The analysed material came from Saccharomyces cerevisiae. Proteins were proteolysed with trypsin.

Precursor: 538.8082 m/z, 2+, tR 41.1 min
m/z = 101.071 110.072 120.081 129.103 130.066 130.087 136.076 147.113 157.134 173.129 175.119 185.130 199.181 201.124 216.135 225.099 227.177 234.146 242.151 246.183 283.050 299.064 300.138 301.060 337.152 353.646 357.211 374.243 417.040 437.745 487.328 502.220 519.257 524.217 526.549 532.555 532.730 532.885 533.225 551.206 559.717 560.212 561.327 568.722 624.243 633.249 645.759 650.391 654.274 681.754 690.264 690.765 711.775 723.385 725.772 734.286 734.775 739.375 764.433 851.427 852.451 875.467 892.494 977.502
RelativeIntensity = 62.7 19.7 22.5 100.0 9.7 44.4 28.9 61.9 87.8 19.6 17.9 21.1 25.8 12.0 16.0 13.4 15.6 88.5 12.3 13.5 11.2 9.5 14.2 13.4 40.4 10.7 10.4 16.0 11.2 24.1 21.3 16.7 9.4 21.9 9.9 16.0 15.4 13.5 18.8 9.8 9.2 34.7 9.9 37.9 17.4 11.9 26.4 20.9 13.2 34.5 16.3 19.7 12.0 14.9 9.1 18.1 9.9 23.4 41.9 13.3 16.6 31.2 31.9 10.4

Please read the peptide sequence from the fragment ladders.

The 2+ precursor ion, m/z 538.8082, has neutral mass 1075.602 Da.

Starting from water plus a proton (19.018), the y series reads from the C-terminus:
y1 147.113: +128.095 = K
y2 246.183: +99.070 = V
y3 374.243: +128.060 = Q
y4 487.328: +113.085 = L/I
y5 650.391: +163.063 = Y
y6 764.433: +114.042 = N
y7 892.494: +128.061 = Q
MH+ minus the last y ion: 184.12 = a gap that could be A + L/I

What the steps support is {184.12}QNYLQVK; they leave the rest open. L is written for L/I.

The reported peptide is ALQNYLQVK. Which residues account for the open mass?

- AL: calculated 184.121, observed 184.12
Total: 1075.603 Da calculated, 1075.602 Da from the precursor.

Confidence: 99%
Ion assignments:
ion	m/z
immonium Q	101.071
y1-H2O	129.103
y1-NH3	130.087
immonium Y	136.076
y1	147.113
a2	157.134
b2	185.130
y2	246.183
y3-NH3	357.211
y3	374.243
y4	487.328
internal LQNY	519.257
y5	650.391
y6	764.433
y7-NH3	875.467
y7	892.494